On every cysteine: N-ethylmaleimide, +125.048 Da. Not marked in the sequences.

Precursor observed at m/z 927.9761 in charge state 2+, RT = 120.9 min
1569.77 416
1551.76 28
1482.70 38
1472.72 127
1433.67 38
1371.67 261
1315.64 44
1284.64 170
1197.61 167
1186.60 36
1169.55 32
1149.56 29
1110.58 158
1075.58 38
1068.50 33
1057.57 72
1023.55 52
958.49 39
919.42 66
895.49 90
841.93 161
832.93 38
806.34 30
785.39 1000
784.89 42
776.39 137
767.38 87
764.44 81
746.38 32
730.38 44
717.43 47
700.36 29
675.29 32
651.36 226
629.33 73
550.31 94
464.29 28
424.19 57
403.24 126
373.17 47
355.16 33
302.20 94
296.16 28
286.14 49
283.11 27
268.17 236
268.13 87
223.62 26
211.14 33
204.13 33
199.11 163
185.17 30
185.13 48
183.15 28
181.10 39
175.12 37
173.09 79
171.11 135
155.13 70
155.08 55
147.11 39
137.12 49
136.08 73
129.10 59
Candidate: ATLPTSSSSQMITFTFK[Label:13C(6)15N(2)]
Probability correct: 99%
Modified residues: a heavy SILAC label on K17; Calculated monoisotopic mass: 1853.9325 Da; Precursor mass error: +2.8 ppm; Matched intensity: 76%; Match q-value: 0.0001; Taxon: Drosophila melanogaster; Precursor neutral mass: 1853.938 Da; Order not shown by the fragments: A1-T2
Marked peaks: 137.12 = y1-H2O, 155.08 = b2-H2O, 155.13 = y1, 171.11 = internal PT-CO, 173.09 = b2, 181.10 = internal PT-H2O, 183.15 = internal LP-CO, 199.11 = internal PT, 211.14 = internal LP, 268.13 = internal PTS-H2O, 268.17 = b3-H2O, 286.14 = internal PTS, 302.20 = y2, 373.17 = internal PTSS, 403.24 = y3, 550.31 = y4, 651.36 = y5, 764.44 = y6, 776.39 = y14-H2O++, 785.39 = y14++, 832.93 = y15-H2O++, 841.93 = y15++, 895.49 = y7, 1023.55 = y8, 1110.58 = y9, 1197.61 = y10, 1284.64 = y11, 1371.67 = y12, 1472.72 = y13, 1551.76 = y14-H2O, 1569.77 = y14

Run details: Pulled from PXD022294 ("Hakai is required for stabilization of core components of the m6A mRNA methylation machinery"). The biological source of the sample is Drosophila melanogaster. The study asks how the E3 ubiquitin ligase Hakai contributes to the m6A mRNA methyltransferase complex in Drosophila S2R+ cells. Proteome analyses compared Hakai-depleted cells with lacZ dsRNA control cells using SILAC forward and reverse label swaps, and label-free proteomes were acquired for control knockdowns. Recorded for this sample: strain: S2R+; material: cells; silac mix: Hakai knockdown (heavy) vs lacZ control knockdown (light), forward. The proteins had been digested by trypsin. MS/MS on Q Exactive Plus, fragmentation by HCD.